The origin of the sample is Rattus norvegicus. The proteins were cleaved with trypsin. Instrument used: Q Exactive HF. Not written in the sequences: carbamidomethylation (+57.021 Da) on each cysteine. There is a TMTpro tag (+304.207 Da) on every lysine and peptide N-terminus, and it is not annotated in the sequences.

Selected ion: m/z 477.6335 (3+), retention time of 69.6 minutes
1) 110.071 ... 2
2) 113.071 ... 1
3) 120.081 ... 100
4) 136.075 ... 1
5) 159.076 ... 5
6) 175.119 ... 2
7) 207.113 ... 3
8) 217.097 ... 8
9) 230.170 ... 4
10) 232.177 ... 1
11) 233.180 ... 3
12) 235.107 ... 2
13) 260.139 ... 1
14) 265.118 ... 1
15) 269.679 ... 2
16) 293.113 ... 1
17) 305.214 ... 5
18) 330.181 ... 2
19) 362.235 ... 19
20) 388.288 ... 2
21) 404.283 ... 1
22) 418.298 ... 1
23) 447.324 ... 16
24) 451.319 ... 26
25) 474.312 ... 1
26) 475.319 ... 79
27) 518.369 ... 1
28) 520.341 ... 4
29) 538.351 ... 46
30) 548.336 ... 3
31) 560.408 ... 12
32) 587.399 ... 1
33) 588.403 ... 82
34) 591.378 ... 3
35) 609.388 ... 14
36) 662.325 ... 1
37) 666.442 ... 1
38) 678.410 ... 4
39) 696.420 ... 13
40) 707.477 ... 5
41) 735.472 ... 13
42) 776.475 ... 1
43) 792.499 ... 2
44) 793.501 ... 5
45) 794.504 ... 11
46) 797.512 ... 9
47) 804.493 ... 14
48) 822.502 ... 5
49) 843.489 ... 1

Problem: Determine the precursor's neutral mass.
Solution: Applying (m/z − 1.00728) × 3 yields 1429.879 Da.

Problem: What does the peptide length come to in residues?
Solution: The peptide is 8 residues long.

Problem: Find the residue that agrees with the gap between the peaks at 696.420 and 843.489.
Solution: Difference 147.069, in line with phenylalanine (F) (residue mass 147.068).

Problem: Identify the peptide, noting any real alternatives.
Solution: GLLFSASK
Probability: 0.99

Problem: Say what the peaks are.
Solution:
120.081  imm(F)
159.076  SA internal
207.113  FS-CO internal
217.097  FS-H2O internal
235.107  FS internal
269.679  y2++
305.214  intact tag
362.235  b1
447.324  a2
451.319  y1
475.319  b2
520.341  y2-H2O
538.351  y2
560.408  a3
588.403  b3
591.378  y3-H2O
609.388  y3
678.410  y4-H2O
696.420  y4
707.477  a4
735.472  b4
794.504  a5
804.493  b5-H2O
822.502  b5
843.489  y5